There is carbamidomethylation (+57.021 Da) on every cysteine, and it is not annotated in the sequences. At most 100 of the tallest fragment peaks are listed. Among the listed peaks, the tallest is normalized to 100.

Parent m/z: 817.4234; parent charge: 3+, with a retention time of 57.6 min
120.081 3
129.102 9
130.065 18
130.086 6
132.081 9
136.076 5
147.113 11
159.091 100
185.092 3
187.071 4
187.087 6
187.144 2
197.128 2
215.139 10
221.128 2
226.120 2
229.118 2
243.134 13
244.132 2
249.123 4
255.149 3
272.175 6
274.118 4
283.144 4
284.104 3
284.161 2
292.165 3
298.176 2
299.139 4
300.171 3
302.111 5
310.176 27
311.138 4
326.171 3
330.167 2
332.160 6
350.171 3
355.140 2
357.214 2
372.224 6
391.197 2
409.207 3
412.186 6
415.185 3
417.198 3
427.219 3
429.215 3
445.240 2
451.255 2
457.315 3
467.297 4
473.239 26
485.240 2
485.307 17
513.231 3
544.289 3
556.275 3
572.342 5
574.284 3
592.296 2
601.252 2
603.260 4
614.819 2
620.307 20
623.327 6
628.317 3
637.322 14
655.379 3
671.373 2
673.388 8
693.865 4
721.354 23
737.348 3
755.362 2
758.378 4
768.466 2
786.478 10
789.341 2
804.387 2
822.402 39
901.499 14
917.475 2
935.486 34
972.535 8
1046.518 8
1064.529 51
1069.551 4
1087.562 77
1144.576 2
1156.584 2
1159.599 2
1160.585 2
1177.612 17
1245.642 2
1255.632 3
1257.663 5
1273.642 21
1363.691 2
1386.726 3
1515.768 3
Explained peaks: 147.113 -> y1+ +K, 310.176 -> y2+ +Y, 473.239 -> y3+ +Y, 620.307 -> y4+ +F, 721.354 -> y5+ +T, 822.402 -> y6+ +T, 935.486 -> y7+ +L, 1064.529 -> y8+ +E, 1177.612 -> y9+ +L, 1363.691 -> y10+ +W, 372.224 -> b4+, 485.307 -> b5+ +I, 572.342 -> b6+ +S, 673.388 -> b7+ +T, 786.478 -> b8+ +L, 901.499 -> b9+ +D, 451.255 -> b9++, 972.535 -> b10+ +A, 1087.562 -> b11+ +D, 544.289 -> b11++, 1273.642 -> b12+ +W, 637.322 -> b12++, 1386.726 -> b13+ +L, 693.865 -> b13++, 1515.768 -> b14+ +E, 129.102 -> y1-H2O+, 130.086 -> y1-NH3+, 292.165 -> y2-H2O+, 804.387 -> y6-H2O+, 917.475 -> y7-H2O+, 1046.518 -> y8-H2O+, 1159.599 -> y9-H2O+, 1160.585 -> y9-NH3+, 467.297 -> b5-H2O+, 655.379 -> b7-H2O+, 768.466 -> b8-H2O+, 1069.551 -> b11-H2O+, 1255.632 -> b12-H2O+, 628.317 -> b12-H2O++, 457.315 -> a5+, 1245.642 -> a12+, 187.071 -> int(DA), 187.144 -> int(TL-CO), 197.128 -> int(TL-H2O), 215.139 -> int(TL), 221.128 -> int(TF-CO), 229.118 -> int(LD), 243.134 -> int(LE), 249.123 -> int(TF), 272.175 -> int(WL-CO), 274.118 -> int(DW-CO), 283.144 -> int(FY-CO), 300.171 -> int(WL), 302.111 -> int(DW), 311.138 -> int(FY), 330.167 -> int(TLD), 332.160 -> int(TTF-H2O), 350.171 -> int(TTF), 357.214 -> int(GSVI), 412.186 -> int(TFY), 415.185 -> int(LDAD), 417.198 -> int(STLD), 429.215 -> int(WLE), 513.231 -> int(TTFY), 120.081 -> Imm-F, 136.076 -> Imm-Y, 159.091 -> Imm-W
Sequence: KGSVISTLDADWLELTTFYYK, 99%
PTMs: none | Calculated mass: 2449.2417 Da | Matched intensity: 86% | Cleavages seen: 17 of 20 | Protein: Raftlin-2 (RFTN2, Q52LD8) | Species: Homo sapiens | Order not shown by the fragments: K1-V4

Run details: The sample was prepared from Homo sapiens. The digesting enzyme was trypsin. Fragmentation was carried out by HCD.